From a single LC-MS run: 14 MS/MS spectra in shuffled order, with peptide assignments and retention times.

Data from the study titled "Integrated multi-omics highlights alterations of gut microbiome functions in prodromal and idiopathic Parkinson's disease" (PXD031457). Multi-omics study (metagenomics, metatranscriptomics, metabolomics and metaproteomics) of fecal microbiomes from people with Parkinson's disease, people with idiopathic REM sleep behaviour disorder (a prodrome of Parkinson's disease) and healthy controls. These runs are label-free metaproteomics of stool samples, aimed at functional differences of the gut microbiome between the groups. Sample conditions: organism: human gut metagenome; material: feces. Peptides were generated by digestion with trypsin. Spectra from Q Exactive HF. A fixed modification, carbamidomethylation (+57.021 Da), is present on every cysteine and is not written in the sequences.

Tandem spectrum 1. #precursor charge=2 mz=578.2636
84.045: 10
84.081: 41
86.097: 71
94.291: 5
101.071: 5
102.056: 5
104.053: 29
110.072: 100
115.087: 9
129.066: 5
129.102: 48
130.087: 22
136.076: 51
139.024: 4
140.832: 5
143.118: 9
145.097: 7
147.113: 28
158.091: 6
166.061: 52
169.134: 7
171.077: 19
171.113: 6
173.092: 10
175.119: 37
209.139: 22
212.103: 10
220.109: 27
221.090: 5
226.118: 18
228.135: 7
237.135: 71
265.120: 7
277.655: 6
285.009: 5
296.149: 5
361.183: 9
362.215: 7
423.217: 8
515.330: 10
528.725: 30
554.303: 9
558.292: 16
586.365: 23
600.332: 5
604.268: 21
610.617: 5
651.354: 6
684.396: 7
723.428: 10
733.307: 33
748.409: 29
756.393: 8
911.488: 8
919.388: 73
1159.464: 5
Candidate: VHWEGGEGER, 99%
Annotated peaks:
110.072: imm H
919.388: y8
237.135: b2
175.119: y1
733.307: y7
528.725: y9++
209.139: a2
604.268: y6
84.045: imm E-H2O
361.183: y3
423.217: b3
265.120: y5-H2O++
158.091: y1-NH3
102.056: imm E
RT (min): 29.2

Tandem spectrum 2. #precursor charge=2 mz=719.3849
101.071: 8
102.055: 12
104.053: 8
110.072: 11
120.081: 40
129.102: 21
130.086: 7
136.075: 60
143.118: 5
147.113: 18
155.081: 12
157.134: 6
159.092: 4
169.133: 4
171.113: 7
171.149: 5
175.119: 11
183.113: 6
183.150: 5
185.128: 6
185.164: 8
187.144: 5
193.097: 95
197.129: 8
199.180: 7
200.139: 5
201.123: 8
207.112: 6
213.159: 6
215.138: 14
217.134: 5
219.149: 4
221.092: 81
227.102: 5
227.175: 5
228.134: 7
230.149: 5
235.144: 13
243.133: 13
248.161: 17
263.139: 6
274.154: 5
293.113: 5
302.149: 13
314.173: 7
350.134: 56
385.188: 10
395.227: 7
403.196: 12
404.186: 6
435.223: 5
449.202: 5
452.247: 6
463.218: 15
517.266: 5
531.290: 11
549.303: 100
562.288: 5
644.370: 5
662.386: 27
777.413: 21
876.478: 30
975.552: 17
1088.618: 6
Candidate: GYELVVDLPGFTK, 99%
Annotated peaks:
549.303: y5
193.097: a2
221.092: b2
136.075: imm Y
350.134: b3
120.081: imm F
876.478: y8
662.386: y6
129.102: y1-H2O
777.413: y7
147.113: y1
975.552: y9
248.161: y2
463.218: b4
215.138: internal EL-CO
302.149: internal PGF
243.133: internal EL
155.081: internal PG
102.055: imm E
403.196: internal PGFT
531.290: y5-H2O
185.164: internal LV-CO
314.173: internal VVD
395.227: y3
130.086: y1-NH3
452.247: y4
213.159: internal LV
293.113: internal YE
435.223: y4-NH3
562.288: b5
644.370: y6-H2O
230.149: y2-H2O
RT (min): 109.0

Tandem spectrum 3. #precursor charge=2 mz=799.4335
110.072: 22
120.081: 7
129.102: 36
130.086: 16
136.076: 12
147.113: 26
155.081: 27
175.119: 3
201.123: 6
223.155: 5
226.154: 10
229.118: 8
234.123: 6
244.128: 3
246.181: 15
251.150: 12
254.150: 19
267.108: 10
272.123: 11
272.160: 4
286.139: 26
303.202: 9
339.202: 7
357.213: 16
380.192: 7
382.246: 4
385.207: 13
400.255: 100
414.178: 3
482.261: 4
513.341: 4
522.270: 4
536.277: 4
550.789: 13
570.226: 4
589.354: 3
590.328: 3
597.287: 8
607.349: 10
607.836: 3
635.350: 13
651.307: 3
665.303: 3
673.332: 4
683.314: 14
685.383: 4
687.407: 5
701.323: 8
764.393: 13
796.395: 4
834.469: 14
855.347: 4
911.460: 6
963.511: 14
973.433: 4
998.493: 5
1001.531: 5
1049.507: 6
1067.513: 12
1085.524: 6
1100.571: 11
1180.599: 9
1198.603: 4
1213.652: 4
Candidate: IDGVLHEFSSIPGVK, 99%
Annotated peaks:
400.255: y4
129.102: y1-H2O
155.081: internal PG
286.139: b3
147.113: y1
110.072: imm H
254.150: internal PGV
130.086: y1-NH3
357.213: a4
246.181: y2
834.469: y8
963.511: y9
550.789: y10++
635.350: b6
764.393: b7
385.207: b4
1067.513: b10-H2O
251.150: internal LH
1100.571: y10
272.123: internal DGV
267.108: internal HE
303.202: y3
1180.599: b11-H2O
229.118: b2
120.081: imm F
380.192: internal LHE
1085.524: b10
911.460: b8
201.123: a2
223.155: internal LH-CO
687.407: y7
998.493: b9
685.383: y13++
382.246: y4-H2O
1198.603: b11
513.341: y5
1213.652: y11
482.261: y9++
414.178: internal HEF
RT (min): 91.7

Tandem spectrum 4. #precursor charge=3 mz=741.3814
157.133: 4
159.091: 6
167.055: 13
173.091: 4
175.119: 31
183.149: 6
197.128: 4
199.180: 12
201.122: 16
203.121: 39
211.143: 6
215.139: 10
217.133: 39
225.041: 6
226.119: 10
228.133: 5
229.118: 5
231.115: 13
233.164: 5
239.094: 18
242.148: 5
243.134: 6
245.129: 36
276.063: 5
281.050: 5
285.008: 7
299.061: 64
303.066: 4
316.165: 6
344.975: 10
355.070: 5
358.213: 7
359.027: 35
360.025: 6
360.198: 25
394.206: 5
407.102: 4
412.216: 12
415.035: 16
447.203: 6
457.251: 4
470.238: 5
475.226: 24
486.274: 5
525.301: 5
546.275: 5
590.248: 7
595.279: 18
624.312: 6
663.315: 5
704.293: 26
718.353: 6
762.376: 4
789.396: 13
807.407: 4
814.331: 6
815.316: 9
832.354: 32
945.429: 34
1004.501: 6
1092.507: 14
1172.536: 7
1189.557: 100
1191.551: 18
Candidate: MVFSVATALIPFLQNDDANR, 99%
Annotated peaks:
1189.557: y10
203.121: a2
217.133: internal PF-CO
245.129: internal PF
945.429: y8
832.354: y7
175.119: y1
704.293: y6
360.198: y3
475.226: y4
595.279: y10++
1092.507: y9
789.396: b8-H2O
231.115: b2
815.316: y7-NH3
590.248: y5
1172.536: y10-NH3
358.213: internal IPF
447.203: b4-H2O
718.353: b7-H2O
183.149: internal IP-CO
814.331: y7-H2O
211.143: internal IP
242.148: internal LQ
546.275: b5-H2O
807.407: b8
173.091: internal AT
Probably co-isolated: CDMVDDEELLELVEMEVR, 3+, precursor 742.00. Ions: b2 276.063, b3 407.102, y5 663.315, y6 762.376, y8 1004.501
RT (min): 125.3

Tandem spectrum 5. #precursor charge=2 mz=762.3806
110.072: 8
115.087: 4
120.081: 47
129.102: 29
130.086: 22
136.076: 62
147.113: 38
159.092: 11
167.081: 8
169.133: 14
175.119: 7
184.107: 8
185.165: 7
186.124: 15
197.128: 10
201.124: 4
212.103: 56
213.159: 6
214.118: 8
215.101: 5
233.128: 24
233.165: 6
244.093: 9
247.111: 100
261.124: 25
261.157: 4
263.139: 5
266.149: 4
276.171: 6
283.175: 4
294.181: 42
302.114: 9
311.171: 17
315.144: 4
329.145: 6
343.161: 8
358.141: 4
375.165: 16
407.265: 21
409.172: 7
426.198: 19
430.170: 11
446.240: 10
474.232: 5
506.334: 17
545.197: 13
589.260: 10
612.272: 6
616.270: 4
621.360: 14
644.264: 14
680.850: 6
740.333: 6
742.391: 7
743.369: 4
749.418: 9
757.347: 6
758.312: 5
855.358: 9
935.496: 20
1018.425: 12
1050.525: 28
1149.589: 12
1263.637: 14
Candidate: YPNVDWQDVLFK, 99%
Annotated peaks:
136.076: imm Y
212.103: internal PN
120.081: imm F
294.181: y2
147.113: y1
129.102: y1-H2O
1050.525: y8
261.124: b2
233.128: a2
130.086: y1-NH3
407.265: y3
935.496: y7
426.198: internal PNVD
311.171: internal PNV
506.334: y4
375.165: b3
186.124: internal NV-CO
1263.637: y10
621.360: y5
545.197: internal DWQD
1149.589: y9
1018.425: b8
159.092: imm W
430.170: internal DWQ
446.240: a4
589.260: b5
302.114: internal DW
749.418: y6
244.093: internal QD
343.161: internal QDV
184.107: internal PN-CO
214.118: internal NV
185.165: internal VL-CO
680.850: y11++
276.171: y2-H2O
740.333: internal PNVDWQ
213.159: internal VL
233.165: internal LF-CO
329.145: internal NVD
474.232: b4
215.101: internal VD
758.312: b6-NH3
358.141: b3-NH3
261.157: internal LF
315.144: internal WQ
RT (min): 112.0

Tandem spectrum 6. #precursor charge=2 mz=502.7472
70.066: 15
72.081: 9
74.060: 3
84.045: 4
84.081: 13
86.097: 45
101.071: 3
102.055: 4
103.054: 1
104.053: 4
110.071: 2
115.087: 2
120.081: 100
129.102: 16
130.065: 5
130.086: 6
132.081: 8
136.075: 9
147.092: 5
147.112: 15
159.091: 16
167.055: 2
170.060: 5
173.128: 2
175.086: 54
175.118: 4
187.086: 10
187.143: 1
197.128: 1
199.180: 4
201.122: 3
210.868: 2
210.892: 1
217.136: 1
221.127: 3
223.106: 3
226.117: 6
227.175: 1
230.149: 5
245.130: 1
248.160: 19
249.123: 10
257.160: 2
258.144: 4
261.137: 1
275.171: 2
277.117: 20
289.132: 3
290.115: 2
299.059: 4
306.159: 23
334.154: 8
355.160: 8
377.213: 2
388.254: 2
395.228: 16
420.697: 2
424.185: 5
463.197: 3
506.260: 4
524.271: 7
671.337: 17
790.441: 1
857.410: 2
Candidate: FWFEFTK, 99%
Annotated peaks:
120.081: imm F
306.159: a2
277.117: internal FE
248.160: y2
671.337: y5
159.091: imm W
395.228: y3
129.102: y1-H2O
147.112: y1
84.081: imm K-NH3
249.123: internal FT
334.154: b2
524.271: y4
130.086: y1-NH3
230.149: y2-H2O
424.185: internal FEF
506.260: y4-H2O
102.055: imm E
84.045: imm E-H2O
221.127: internal FT-CO
74.060: imm T
463.197: internal WFE
377.213: y3-H2O
420.697: y6-NH3++
857.410: y6
RT (min): 100.9

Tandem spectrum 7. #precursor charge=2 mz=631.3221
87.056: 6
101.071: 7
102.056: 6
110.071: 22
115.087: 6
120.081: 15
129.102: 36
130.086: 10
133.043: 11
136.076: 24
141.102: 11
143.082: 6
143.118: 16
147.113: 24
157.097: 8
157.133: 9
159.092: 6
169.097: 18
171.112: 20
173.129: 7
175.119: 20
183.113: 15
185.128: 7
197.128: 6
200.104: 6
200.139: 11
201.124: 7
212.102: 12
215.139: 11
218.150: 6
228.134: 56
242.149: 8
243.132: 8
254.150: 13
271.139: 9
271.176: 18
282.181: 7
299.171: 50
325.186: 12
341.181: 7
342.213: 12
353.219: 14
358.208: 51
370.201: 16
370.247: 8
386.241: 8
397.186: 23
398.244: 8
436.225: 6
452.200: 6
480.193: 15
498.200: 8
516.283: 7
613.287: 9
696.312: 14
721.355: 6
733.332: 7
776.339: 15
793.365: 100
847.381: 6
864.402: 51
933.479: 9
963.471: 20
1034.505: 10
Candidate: AGVAVAPPTCYR, 99%
Annotated peaks:
793.365: y6
228.134: b3
864.402: y7
299.171: b4
129.102: internal GV-CO
136.076: imm Y
397.186: y6++
171.112: internal VA
175.119: y1
963.471: y8
271.176: a4
169.097: internal AP
143.118: internal VA-CO
776.339: y6-NH3
696.312: y5
200.139: a3
133.043: imm C(cam)
141.102: internal AP-CO
1034.505: y9
370.247: a5
398.244: b5
157.097: internal GV
242.149: internal AVA
101.071: a2
847.381: y7-NH3
RT (min): 54.2

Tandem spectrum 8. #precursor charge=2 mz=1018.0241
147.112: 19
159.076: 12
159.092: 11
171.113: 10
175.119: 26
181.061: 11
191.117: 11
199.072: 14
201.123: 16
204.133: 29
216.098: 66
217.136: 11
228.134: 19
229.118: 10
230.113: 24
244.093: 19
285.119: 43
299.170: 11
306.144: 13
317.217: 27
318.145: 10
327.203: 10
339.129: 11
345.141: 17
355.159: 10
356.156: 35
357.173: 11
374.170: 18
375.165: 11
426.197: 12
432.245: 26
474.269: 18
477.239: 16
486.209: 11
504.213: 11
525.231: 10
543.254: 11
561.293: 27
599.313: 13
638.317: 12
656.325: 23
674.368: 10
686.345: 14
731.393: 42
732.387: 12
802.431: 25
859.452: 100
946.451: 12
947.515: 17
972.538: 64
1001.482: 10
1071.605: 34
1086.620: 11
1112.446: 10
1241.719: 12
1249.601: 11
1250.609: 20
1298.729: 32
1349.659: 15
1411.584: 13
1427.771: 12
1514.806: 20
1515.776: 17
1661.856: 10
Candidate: SQSAFSEGGLVIGAGLEDLGK, 99%
Annotated peaks:
859.452: y9
216.098: b2
972.538: y10
285.119: b3-H2O
731.393: y7
356.156: b4-H2O
1071.605: y11
1298.729: y14
204.133: y2
317.217: y3
561.293: y5
432.245: y4
802.431: y8
1514.806: y16
228.134: internal GGL
244.093: internal EGG
147.112: y1
374.170: b4
201.123: internal DL-CO
199.072: b2-NH3
306.144: internal SAF
1427.771: y15
159.076: internal SA
1241.719: y13
299.170: internal IGAG
504.213: b5-NH3
1661.856: y17
674.368: y6
327.203: internal GGLV
171.113: internal GL
229.118: internal DL
RT (min): 112.1

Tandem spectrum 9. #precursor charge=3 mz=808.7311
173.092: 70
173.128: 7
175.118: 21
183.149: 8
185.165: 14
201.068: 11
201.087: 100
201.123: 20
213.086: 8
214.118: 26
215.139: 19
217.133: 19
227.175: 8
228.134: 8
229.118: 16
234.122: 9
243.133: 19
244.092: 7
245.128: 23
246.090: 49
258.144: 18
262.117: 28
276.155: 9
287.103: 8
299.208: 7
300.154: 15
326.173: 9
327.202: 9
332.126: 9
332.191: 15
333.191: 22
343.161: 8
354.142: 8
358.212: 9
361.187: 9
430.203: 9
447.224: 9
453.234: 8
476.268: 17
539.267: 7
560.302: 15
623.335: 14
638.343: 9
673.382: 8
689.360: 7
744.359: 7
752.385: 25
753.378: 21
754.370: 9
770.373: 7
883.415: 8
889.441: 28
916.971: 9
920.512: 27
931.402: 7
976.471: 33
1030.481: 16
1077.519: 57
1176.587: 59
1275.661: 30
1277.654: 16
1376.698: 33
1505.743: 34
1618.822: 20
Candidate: AEMNFGGVIETVVTSHEFSLEK, 99%
Annotated peaks:
201.087: b2
173.092: a2
1176.587: y10
1077.519: y9
246.090: internal MN
1505.743: y13
976.471: y8
1376.698: y12
1275.661: y11
262.117: internal NF
889.441: y7
214.118: internal GGV
752.385: y6
753.378: y13++
201.123: internal TV
1618.822: y14
215.139: internal IE-CO
243.133: internal IE
258.144: y2-H2O
476.268: y4
1030.481: b10-H2O
623.335: y5
332.126: b3
276.155: y2
234.122: internal NF-CO
361.187: internal FGGV
638.343: y11++
327.202: internal GGVI
354.142: internal SHE
173.128: internal TV-CO
744.359: y13-H2O++
539.267: y9++
RT (min): 121.4

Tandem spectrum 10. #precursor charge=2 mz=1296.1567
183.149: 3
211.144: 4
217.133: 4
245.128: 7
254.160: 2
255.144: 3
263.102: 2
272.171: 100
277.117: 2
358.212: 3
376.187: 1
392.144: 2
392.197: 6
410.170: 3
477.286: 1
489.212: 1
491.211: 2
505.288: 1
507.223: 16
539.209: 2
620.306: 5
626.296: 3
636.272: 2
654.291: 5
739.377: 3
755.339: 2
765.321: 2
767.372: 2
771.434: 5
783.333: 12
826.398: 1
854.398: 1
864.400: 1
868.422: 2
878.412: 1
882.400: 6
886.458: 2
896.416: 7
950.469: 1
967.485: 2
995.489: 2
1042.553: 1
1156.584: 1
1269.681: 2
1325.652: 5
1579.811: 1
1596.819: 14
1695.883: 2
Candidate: IPFFDFEVPTELNGVDTGILDPR, 99%
Annotated peaks:
272.171: y2
507.223: internal PFFD
1596.819: y15
783.333: internal PFFDFE
896.416: b7
245.128: internal PF
392.197: internal PFF
771.434: y7
620.306: b5
654.291: internal PFFDF
211.144: b2
217.133: internal PF-CO
358.212: b3
255.144: y2-NH3
410.170: internal FFD
739.377: a6
183.149: a2
254.160: y2-H2O
392.144: internal DFE
995.489: b8
1695.883: y16
539.209: internal FDFE
277.117: internal FE
868.422: a7
263.102: internal FD
886.458: y8
491.211: internal DFEV
1269.681: y12
967.485: a8
767.372: b6
1156.584: y11
1042.553: y10
878.412: b7-H2O
1579.811: y15-NH3
376.187: internal FEV
RT (min): 123.6

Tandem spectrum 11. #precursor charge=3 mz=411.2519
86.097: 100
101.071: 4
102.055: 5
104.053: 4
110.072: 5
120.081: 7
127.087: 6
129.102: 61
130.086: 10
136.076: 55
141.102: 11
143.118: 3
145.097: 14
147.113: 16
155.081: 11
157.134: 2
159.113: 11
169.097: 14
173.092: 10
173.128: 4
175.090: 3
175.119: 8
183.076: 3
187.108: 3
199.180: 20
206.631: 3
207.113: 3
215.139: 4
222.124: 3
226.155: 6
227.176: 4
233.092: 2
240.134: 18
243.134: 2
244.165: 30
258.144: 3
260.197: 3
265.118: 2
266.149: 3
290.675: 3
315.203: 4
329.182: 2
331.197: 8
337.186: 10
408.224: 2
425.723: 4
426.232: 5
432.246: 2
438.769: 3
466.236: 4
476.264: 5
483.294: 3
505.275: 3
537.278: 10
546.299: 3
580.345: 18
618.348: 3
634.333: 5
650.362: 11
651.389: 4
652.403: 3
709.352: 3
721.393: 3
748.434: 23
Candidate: IIEKPAPAPAPK, 99%
Annotated peaks:
86.097: imm L/I
129.102: y1-H2O
244.165: y2
748.434: y8
199.180: a2
580.345: y6
240.134: internal APA
147.113: y1
130.086: y1-NH3
337.186: internal PAPA
226.155: y2-H2O
426.232: internal EKPA
102.055: imm E
227.176: b2
315.203: y3
266.149: internal PAP
505.275: internal PAPAPA
483.294: y5
652.403: b6
290.675: y6++
206.631: y4++
438.769: y9++
RT (min): 31.7

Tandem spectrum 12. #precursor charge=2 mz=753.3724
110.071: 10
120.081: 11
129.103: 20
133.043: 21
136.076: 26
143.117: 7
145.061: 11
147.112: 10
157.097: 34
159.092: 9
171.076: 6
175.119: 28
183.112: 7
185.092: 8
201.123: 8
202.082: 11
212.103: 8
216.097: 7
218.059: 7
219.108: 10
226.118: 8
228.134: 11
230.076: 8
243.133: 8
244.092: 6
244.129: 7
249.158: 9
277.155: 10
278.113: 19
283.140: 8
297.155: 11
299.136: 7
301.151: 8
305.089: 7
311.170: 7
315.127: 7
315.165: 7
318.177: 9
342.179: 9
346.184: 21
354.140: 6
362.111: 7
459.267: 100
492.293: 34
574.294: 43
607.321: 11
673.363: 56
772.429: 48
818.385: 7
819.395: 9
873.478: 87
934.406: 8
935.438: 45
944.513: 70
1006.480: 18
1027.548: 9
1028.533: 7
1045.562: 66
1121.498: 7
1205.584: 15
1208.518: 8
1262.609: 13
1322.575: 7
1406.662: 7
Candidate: VGSGCTATVVDLGNR, 99%
Annotated peaks:
459.267: y4
873.478: y8
944.513: y9
1045.562: y10
673.363: y6
772.429: y7
574.294: y5
157.097: b2
175.119: y1
346.184: y3
133.043: imm C(cam)
129.103: a2
1205.584: y11
1262.609: y12
202.082: internal GSG
145.061: internal GS
1027.548: y10-H2O
283.140: b4-H2O
226.118: b3-H2O
301.151: b4
201.123: internal TV
305.089: internal SGC
1028.533: y10-NH3
183.112: internal TV-H2O
244.129: b3
362.111: internal GSGC
218.059: internal GC
1406.662: y14
RT (min): 56.4

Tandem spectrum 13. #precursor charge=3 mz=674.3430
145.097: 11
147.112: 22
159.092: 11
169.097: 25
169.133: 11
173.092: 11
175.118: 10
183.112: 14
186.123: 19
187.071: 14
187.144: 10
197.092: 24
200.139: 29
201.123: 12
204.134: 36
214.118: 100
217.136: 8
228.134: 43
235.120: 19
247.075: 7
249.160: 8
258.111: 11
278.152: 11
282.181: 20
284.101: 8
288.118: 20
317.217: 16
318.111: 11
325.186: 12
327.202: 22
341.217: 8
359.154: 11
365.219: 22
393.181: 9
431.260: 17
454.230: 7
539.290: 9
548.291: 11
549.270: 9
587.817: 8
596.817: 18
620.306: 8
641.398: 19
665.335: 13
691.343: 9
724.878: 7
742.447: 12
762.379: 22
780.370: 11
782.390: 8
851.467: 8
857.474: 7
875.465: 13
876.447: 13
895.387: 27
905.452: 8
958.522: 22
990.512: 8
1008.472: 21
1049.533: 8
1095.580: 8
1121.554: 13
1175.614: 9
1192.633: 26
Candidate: VNLMDAANPHTDTPINLGK, 99%
Annotated peaks:
214.118: b2
204.134: y2
1192.633: y11
197.092: b2-NH3
147.112: y1
327.202: b3
958.522: y9
641.398: y6
186.123: a2
235.120: internal PH
596.817: y11++
431.260: y4
317.217: y3
187.071: internal DA
325.186: internal PIN
742.447: y7
548.291: y10++
318.111: internal MDA
1175.614: y11-NH3
539.290: y10-H2O++
782.390: y15++
1095.580: y10
587.817: y11-H2O++
724.878: y14++
247.075: internal MD
857.474: y8
Probably co-isolated: INLLDDNQFTR, 2+, precursor 674.85. Ions: y1 175.118, b2 228.134, b3 341.217, y5 665.335, y7 895.387, y8 1008.472, y9 1121.554
RT (min): 81.1

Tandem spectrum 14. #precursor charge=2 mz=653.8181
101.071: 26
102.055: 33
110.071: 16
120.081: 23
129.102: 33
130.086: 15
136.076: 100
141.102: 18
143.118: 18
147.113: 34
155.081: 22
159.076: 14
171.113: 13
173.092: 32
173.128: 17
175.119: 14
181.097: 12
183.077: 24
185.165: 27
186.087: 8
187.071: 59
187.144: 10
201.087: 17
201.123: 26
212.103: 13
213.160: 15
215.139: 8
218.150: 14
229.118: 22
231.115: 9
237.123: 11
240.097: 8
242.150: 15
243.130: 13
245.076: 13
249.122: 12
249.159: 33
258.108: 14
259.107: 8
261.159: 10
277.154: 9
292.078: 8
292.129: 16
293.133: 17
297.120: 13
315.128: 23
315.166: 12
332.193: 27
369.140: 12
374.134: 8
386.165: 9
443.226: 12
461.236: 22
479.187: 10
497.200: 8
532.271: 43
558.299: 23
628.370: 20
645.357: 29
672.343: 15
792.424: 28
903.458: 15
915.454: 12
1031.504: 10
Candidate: EAGEQFLAENAK, 99%
Annotated peaks:
532.271: y5
147.113: y1
129.102: y1-H2O
102.055: a1
173.092: a2
645.357: y6
792.424: y7
332.193: y3
101.071: imm Q
201.123: y2-NH3
183.077: b2-H2O
120.081: imm F
315.128: internal GEQ
461.236: y4
201.087: b2
130.086: y1-NH3
903.458: y8-NH3
258.108: b3
218.150: y2
297.120: internal GEQ-H2O
369.140: b4-H2O
443.226: y4-H2O
315.166: y3-NH3
386.165: internal AGEQ
240.097: b3-H2O
497.200: b5-H2O
RT (min): 52.5